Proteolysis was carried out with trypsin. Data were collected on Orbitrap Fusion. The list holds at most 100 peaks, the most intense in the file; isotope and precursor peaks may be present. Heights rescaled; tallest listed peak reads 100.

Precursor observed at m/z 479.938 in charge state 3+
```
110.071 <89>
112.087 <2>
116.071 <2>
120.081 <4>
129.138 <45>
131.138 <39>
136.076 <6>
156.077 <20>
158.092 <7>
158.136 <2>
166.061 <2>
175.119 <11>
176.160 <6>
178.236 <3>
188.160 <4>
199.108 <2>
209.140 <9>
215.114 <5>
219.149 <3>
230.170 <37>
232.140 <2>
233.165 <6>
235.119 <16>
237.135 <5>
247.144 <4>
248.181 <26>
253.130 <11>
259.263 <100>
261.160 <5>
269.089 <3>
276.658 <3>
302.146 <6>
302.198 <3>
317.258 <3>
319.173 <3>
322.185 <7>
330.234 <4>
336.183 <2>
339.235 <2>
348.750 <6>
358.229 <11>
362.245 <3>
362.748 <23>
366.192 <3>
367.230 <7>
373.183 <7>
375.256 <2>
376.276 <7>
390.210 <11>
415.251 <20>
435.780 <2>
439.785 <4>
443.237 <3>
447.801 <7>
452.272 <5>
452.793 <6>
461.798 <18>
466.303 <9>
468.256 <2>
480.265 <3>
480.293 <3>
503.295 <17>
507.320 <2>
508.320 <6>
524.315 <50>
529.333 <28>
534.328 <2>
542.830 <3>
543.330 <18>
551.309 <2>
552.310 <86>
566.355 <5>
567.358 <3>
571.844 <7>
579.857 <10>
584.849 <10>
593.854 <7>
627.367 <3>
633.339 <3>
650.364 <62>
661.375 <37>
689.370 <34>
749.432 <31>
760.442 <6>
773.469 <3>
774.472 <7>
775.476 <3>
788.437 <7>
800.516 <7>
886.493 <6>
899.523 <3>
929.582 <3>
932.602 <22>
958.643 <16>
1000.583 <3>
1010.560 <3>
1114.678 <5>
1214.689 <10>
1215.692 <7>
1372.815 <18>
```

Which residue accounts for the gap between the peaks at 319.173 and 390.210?
The step is 71.037; alanine (A) has residue mass 71.037 and matches it.

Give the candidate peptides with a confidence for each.
[TMT6plex]-QGHHVFIASGR
Match confidence: probable, 90%

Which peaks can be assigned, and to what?
175.119 (y1) | 232.140 (y2) | 319.173 (y3) | 390.210 (y4) | 503.295 (y5) | 650.364 (y6) | 749.432 (y7) | 886.493 (y8) | 358.229 (b1) | 415.251 (b2) | 552.310 (b3) | 276.658 (b3 2+) | 689.370 (b4) | 788.437 (b5) | 468.256 (b6 2+) | 158.092 (y1-NH3) | 215.114 (y2-NH3) | 302.146 (y3-NH3) | 373.183 (y4-NH3) | 633.339 (y6-NH3) | 336.183 (b4-H2O 2+) | 551.309 (b8-H2O 2+) | 330.234 (a1) | 524.315 (a3) | 661.375 (a4) | 760.442 (a5) | 209.140 (int(HV-CO)) | 219.149 (int(VF-CO)) | 233.165 (int(FI-CO)) | 237.135 (int(HV)) | 247.144 (int(VF)) | 261.160 (int(FI)) | 110.071 (H immonium) | 112.087 (R-NH3 immonium) | 120.081 (F immonium) | 230.170 (intact tag) | 129.138 (reporter ion) | 131.138 (reporter ion)

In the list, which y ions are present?
y1, y2, y3, y4, y5, y6, y7 and y8.

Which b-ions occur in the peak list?
b1, b2, b3, b4, b5 and b6.